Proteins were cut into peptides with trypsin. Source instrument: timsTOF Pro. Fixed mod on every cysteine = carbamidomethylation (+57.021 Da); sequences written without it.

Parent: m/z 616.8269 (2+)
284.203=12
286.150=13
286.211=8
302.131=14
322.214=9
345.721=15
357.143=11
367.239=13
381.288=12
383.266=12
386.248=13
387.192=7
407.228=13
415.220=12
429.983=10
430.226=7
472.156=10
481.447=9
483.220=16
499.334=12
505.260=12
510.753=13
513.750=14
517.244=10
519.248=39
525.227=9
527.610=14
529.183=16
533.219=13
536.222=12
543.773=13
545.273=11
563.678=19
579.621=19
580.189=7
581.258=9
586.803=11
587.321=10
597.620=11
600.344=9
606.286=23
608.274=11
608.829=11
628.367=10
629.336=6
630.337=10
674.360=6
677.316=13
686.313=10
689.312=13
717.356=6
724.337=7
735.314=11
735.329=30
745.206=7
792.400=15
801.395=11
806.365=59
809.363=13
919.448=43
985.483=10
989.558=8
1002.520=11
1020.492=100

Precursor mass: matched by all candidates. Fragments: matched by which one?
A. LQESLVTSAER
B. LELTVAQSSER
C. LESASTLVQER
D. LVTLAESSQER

The peptide is LVTLAESSQER (D). How many b and y ions match? 0 for A, 2 for B, 0 for C and 7 for D.

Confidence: 99%
Assigned peaks: 519.248 (y4); 606.286 (y5); 735.329 (y6); 806.365 (y7); 919.448 (y8); 1020.492 (y9); 510.753 (y9++); 286.150 (y2-H2O); 286.211 (a3); 415.220 (TLAE internal)